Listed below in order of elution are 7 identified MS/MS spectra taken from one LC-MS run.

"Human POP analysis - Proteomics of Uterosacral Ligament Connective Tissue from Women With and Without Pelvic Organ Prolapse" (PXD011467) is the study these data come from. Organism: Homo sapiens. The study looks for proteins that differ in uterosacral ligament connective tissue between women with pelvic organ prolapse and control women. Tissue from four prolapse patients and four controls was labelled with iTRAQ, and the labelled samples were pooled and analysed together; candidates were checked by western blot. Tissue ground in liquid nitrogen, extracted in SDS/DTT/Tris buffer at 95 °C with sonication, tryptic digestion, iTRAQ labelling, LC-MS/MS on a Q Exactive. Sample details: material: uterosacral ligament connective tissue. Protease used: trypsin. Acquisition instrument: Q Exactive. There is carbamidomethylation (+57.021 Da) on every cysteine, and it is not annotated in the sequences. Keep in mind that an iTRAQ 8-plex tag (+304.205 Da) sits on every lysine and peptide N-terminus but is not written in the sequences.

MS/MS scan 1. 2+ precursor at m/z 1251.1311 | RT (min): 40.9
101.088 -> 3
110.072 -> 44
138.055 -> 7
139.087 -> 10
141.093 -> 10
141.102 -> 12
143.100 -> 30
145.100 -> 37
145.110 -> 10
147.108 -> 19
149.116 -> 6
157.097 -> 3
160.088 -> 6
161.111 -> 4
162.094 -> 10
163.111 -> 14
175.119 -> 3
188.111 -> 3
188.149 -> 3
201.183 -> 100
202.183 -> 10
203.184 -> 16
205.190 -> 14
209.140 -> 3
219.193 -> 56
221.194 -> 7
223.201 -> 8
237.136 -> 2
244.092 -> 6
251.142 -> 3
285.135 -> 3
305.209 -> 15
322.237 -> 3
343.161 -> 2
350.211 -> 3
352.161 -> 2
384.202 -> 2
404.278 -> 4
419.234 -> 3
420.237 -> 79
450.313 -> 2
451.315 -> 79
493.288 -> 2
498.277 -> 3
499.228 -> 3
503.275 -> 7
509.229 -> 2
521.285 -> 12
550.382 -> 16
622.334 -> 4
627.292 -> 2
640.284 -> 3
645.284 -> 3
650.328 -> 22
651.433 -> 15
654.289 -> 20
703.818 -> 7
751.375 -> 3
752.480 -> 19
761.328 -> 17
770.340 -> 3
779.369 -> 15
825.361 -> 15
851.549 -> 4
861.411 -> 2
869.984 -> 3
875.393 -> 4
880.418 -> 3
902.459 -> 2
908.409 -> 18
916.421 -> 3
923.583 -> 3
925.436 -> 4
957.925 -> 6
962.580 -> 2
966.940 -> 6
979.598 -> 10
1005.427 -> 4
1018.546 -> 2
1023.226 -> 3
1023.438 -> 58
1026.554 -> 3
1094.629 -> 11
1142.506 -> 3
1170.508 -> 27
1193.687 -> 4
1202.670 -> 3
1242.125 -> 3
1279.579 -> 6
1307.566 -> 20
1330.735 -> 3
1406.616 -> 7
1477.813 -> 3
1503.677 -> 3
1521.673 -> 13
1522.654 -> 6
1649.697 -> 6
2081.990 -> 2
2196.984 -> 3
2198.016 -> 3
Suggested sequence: DTEEEDFHVDQVTTVK picked at isotope +1 [confident, 99%]
Mods: only the fixed ones
Theoretical neutral mass: 2499.2590 Da
Explained intensity: 56%
Bond coverage: 15 of 15
Source protein: Alpha-1-antitrypsin (SERPINA1, P01009)
Position in protein: 226-241
Taxon: Homo sapiens
Stretches of unproven order: none
Annotated peaks: 451.32 -> y1, 550.38 -> y2, 651.43 -> y3, 752.48 -> y4, 851.55 -> y5, 979.60 -> y6, 1094.63 -> y7, 1193.69 -> y8, 1477.81 -> y10, 420.24 -> b1, 521.29 -> b2, 650.33 -> b3, 779.37 -> b4, 908.41 -> b5, 1023.44 -> b6, 1170.51 -> b7, 1307.57 -> b8, 654.29 -> b8^2+, 1406.62 -> b9, 703.82 -> b9^2+, 1521.67 -> b10, 761.33 -> b10^2+, 1649.70 -> b11, 825.36 -> b11^2+, 962.58 -> y6-NH3, 503.28 -> b2-H2O, 1005.43 -> b6-H2O, 645.28 -> b8-H2O^2+, 916.42 -> b13-H2O^2+, 966.94 -> b14-H2O^2+, 493.29 -> a2, 622.33 -> a3, 751.38 -> a4, 880.42 -> a5, 1142.51 -> a7, 1242.13 -> prec-NH3^2+, 209.14 -> HV-CO internal, 237.14 -> HV internal, 244.09 -> DQ internal, 285.14 -> FH internal, 343.16 -> VDQ internal, 352.16 -> HVD internal, 384.20 -> FHV internal, 499.23 -> DFHV internal, 110.07 -> immonium H, 305.21 -> whole tag

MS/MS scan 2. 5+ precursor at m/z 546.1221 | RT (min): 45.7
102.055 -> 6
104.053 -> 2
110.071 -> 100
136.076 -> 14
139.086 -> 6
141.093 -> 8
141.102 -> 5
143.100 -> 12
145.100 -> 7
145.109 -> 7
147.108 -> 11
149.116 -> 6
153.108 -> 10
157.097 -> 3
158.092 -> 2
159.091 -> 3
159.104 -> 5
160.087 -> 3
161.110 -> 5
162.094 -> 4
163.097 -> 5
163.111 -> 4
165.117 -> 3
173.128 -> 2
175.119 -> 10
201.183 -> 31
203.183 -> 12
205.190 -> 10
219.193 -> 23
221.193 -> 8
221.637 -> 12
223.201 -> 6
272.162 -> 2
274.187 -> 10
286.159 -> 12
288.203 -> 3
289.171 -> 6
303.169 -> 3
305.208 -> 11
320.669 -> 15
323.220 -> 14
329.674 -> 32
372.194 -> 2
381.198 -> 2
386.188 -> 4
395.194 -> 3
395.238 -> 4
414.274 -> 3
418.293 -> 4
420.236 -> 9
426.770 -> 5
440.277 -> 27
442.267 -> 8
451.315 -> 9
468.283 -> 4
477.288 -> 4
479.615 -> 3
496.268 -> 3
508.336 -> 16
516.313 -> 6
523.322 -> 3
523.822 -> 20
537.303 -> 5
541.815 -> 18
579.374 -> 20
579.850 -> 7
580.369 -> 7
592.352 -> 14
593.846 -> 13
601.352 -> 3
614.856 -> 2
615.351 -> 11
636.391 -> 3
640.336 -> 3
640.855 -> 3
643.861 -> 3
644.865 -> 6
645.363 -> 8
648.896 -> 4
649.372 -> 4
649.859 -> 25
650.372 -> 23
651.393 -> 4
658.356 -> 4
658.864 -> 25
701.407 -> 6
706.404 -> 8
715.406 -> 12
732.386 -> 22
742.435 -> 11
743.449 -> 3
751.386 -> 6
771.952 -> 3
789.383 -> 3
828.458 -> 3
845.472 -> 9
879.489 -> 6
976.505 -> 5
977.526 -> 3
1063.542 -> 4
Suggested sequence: LKNKHESMISELEVR picked at isotope +1 [probable, 95%]
Mods: only the fixed ones
Theoretical neutral mass: 2724.5724 Da
Explained intensity: 21%
Bond coverage: 9 of 14
Source protein: Myosin-11 (MYH11, P35749)
Position in protein: 1028-1042
Taxon: Homo sapiens
Stretches of unproven order: K2-E6, L12-E13
Annotated peaks: 175.12 -> y1, 274.19 -> y2, 516.31 -> y4, 645.36 -> y5, 732.39 -> y6, 845.47 -> y7, 976.51 -> y8, 1063.54 -> y9, 418.29 -> b1, 158.09 -> y1-NH3, 102.06 -> immonium E, 104.05 -> immonium M, 110.07 -> immonium H

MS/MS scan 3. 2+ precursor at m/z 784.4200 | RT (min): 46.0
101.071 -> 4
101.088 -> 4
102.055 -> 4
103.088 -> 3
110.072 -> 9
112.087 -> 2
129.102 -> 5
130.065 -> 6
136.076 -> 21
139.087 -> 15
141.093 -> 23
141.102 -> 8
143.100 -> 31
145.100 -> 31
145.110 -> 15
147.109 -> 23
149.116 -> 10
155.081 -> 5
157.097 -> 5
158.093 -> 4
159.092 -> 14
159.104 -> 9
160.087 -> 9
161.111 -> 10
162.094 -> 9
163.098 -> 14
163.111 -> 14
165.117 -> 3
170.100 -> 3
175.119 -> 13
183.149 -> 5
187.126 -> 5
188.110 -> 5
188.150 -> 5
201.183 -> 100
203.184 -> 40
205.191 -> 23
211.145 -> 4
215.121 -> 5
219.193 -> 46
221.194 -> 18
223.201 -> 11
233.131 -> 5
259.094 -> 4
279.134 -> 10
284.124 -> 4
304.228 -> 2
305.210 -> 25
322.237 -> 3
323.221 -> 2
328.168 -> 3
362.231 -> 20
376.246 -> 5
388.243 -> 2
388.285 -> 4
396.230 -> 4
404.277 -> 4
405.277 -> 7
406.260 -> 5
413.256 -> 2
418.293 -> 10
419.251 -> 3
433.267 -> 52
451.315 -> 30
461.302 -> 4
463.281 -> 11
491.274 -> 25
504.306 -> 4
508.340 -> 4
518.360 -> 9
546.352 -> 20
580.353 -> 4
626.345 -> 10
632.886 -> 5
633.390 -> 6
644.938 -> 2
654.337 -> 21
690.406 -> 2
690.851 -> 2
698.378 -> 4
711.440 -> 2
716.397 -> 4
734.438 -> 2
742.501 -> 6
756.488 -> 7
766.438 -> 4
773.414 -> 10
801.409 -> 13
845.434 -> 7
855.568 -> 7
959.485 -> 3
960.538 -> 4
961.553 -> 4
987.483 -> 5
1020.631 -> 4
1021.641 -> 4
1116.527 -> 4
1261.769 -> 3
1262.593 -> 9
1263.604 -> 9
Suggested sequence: GEYFWEK picked at isotope +1 [confident, 99%]
Mods: only the fixed ones
Theoretical neutral mass: 1565.8340 Da
Explained intensity: 22%
Bond coverage: 6 of 6
Source protein: von Willebrand factor (VWF, P04275)
Position in protein: 2682-2688
Taxon: Homo sapiens
Stretches of unproven order: none
Annotated peaks: 451.32 -> y1, 580.35 -> y2, 766.44 -> y3, 362.23 -> b1, 491.27 -> b2, 654.34 -> b3, 801.41 -> b4, 987.48 -> b5, 1116.53 -> b6, 463.28 -> a2, 626.35 -> a3, 773.41 -> a4, 959.49 -> a5, 102.06 -> immonium E, 136.08 -> immonium Y, 159.09 -> immonium W, 305.21 -> whole tag

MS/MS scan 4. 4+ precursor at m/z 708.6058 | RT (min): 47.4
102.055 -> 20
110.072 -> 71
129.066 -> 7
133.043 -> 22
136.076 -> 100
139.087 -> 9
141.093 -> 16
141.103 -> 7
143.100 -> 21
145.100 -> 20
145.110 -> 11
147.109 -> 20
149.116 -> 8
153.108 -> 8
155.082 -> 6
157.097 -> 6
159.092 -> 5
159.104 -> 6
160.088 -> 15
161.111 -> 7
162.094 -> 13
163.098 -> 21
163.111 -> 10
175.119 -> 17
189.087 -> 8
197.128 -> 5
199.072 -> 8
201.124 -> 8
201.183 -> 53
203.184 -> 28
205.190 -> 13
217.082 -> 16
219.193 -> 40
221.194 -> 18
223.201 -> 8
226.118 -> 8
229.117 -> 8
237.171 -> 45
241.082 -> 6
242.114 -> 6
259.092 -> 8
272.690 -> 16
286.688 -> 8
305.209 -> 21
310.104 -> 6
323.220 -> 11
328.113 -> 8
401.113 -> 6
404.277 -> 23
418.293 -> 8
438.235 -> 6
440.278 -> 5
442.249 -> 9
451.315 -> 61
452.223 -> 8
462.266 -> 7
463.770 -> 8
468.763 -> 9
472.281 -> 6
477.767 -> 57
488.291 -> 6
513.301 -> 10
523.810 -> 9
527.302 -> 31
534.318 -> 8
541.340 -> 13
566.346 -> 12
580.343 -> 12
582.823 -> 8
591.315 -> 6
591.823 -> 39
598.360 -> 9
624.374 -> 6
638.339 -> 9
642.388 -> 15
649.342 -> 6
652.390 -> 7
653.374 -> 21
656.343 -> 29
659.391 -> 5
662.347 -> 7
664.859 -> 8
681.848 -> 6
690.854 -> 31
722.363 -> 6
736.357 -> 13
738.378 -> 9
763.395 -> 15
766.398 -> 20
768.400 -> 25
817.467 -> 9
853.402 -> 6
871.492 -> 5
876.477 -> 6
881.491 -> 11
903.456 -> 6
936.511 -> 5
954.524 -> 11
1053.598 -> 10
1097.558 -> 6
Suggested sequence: VHTPSGAVEECYVSELDSDK picked at isotope +1 [confident, 99%]
Mods: only the fixed ones
Theoretical neutral mass: 2829.3952 Da
Explained intensity: 43%
Bond coverage: 15 of 19
Source protein: Filamin-C (FLNC, Q14315)
Position in protein: 2444-2463
Taxon: Homo sapiens
Stretches of unproven order: P4-G6, Y12-V13, S14-E15
Annotated peaks: 451.32 -> y1, 566.35 -> y2, 653.37 -> y3, 768.40 -> y4, 881.49 -> y5, 1097.56 -> y7, 404.28 -> b1, 541.34 -> b2, 642.39 -> b3, 442.25 -> b6^2+, 954.52 -> b7, 477.77 -> b7^2+, 1053.60 -> b8, 527.30 -> b8^2+, 591.82 -> b9^2+, 656.34 -> b10^2+, 736.36 -> b11^2+, 624.37 -> b3-H2O, 936.51 -> b7-H2O, 468.76 -> b7-H2O^2+, 242.11 -> PSG internal, 102.06 -> immonium E, 110.07 -> immonium H, 133.04 -> immonium C(cam), 136.08 -> immonium Y, 305.21 -> whole tag

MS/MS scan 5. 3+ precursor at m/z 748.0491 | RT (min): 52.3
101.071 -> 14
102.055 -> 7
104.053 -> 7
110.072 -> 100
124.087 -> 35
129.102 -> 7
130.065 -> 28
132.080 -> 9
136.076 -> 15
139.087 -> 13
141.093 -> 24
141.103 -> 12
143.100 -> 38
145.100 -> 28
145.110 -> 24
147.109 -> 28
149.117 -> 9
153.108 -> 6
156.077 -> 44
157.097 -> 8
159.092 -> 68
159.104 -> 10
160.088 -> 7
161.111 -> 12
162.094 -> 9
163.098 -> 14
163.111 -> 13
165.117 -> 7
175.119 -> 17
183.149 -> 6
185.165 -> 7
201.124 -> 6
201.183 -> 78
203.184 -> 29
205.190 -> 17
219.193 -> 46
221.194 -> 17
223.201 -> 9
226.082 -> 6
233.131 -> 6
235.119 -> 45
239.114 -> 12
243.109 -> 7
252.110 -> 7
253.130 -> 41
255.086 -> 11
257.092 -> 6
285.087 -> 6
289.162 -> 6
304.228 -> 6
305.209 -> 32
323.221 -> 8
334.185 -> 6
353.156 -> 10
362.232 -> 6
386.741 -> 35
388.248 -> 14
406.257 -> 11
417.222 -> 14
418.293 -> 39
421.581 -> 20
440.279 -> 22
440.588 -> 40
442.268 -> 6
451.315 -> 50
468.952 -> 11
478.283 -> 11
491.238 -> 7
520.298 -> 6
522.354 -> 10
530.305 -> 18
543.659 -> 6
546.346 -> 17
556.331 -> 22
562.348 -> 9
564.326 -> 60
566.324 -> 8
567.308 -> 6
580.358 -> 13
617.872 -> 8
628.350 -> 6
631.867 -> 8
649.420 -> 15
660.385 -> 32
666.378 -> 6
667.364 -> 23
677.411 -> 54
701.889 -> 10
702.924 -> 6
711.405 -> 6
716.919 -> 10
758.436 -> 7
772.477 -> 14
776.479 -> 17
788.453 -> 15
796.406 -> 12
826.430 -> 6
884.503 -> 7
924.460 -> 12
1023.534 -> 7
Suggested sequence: IQNQWDEVQEHLQNR picked at isotope +1 [confident, 98%]
Mods: only the fixed ones
Theoretical neutral mass: 2240.1241 Da
Explained intensity: 20%
Bond coverage: 10 of 14
Source protein: Dystrophin (DMD, P11532)
Position in protein: 2557-2571
Taxon: Homo sapiens
Stretches of unproven order: Q2-Q4, W5-E7
Annotated peaks: 175.12 -> y1, 289.16 -> y2, 417.22 -> y3, 530.31 -> y4, 667.36 -> y5, 334.19 -> y5^2+, 796.41 -> y6, 924.46 -> y7, 1023.53 -> y8, 418.29 -> b1, 788.45 -> b4, 101.07 -> immonium Q, 102.06 -> immonium E, 110.07 -> immonium H, 159.09 -> immonium W

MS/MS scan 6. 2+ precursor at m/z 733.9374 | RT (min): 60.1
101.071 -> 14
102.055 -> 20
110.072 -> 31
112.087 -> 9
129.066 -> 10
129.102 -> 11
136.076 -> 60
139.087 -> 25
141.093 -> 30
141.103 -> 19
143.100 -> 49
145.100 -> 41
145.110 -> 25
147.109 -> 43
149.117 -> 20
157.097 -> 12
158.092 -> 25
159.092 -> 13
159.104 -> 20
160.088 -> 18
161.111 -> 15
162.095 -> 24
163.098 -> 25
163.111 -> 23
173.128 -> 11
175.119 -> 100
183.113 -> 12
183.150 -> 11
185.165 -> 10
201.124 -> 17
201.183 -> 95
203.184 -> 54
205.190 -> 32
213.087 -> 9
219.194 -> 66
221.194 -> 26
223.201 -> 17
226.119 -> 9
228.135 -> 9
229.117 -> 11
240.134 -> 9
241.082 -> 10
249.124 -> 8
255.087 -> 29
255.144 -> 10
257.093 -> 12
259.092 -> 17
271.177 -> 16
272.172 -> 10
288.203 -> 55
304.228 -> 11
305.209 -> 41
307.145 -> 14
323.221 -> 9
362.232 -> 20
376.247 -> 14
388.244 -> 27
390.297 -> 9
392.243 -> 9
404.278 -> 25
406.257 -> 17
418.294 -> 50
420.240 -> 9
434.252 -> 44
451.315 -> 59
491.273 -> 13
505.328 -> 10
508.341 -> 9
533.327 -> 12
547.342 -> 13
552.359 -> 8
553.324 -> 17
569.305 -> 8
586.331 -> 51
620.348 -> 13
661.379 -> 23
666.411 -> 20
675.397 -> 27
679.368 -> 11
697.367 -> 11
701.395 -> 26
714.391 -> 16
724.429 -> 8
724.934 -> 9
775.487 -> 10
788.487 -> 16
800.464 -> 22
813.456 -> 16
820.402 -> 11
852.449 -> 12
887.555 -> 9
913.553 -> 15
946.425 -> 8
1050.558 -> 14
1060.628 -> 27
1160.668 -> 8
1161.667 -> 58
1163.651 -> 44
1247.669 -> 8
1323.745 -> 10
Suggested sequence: TFLVGNLEIR picked at isotope +1 [confident, 99%]
Mods: only the fixed ones
Theoretical neutral mass: 1464.8607 Da
Explained intensity: 21%
Bond coverage: 6 of 9
Source protein: Cartilage intermediate layer protein 1 (CILP, O75339)
Position in protein: 728-737
Taxon: Homo sapiens
Stretches of unproven order: G5-E8
Annotated peaks: 175.12 -> y1, 288.20 -> y2, 701.40 -> y6, 800.46 -> y7, 913.55 -> y8, 1060.63 -> y9, 406.26 -> b1, 553.32 -> b2, 666.41 -> b3, 158.09 -> y1-NH3, 271.18 -> y2-NH3, 1160.67 -> b8-H2O, 1161.67 -> b8-NH3, 724.43 -> prec-H2O^2+, 724.93 -> prec-NH3^2+, 102.06 -> immonium E, 112.09 -> immonium R-NH3

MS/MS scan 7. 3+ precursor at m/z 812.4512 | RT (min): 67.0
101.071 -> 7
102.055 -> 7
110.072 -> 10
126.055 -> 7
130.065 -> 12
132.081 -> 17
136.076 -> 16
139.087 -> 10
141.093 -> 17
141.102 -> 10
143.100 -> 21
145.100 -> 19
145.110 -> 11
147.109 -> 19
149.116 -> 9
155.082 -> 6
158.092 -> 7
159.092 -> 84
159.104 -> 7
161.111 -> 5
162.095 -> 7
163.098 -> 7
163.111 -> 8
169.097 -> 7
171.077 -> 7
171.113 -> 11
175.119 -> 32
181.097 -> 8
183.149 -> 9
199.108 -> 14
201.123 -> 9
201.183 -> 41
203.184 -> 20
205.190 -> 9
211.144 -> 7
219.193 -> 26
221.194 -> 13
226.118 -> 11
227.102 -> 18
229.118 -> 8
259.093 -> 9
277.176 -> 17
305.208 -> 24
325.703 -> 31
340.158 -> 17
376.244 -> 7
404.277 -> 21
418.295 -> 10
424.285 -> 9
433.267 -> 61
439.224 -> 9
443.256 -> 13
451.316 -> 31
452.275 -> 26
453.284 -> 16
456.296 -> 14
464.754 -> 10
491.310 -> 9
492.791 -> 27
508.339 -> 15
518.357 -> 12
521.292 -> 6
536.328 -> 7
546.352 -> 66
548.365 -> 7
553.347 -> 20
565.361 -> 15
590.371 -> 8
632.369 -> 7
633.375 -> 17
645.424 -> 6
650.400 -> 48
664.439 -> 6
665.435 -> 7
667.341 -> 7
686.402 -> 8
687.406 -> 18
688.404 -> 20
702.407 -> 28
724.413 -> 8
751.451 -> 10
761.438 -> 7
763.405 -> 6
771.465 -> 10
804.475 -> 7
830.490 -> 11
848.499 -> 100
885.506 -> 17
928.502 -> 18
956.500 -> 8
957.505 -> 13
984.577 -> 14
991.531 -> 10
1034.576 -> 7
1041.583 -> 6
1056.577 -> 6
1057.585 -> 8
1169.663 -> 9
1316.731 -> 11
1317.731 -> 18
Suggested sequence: QLPQNVLDTSWPTPPPALR picked at isotope +1 [confident, 99%]
Mods: only the fixed ones
Theoretical neutral mass: 2433.3323 Da
Explained intensity: 38%
Bond coverage: 12 of 18
Source protein: Unconventional myosin-Ic (MYO1C, O00159)
Position in protein: 823-841
Taxon: Homo sapiens
Stretches of unproven order: P3-Q4, L7-S10, P16-L18
Annotated peaks: 175.12 -> y1, 456.30 -> y4, 553.35 -> y5, 277.18 -> y5^2+, 650.40 -> y6, 325.70 -> y6^2+, 751.45 -> y7, 848.50 -> y8, 1034.58 -> y9, 433.27 -> b1, 546.35 -> b2, 771.47 -> b4, 885.51 -> b5, 984.58 -> b6, 158.09 -> y1-NH3, 633.38 -> y6-NH3, 830.49 -> y8-H2O, 518.36 -> a2, 667.34 -> PQNVLD internal, 101.07 -> immonium Q, 159.09 -> immonium W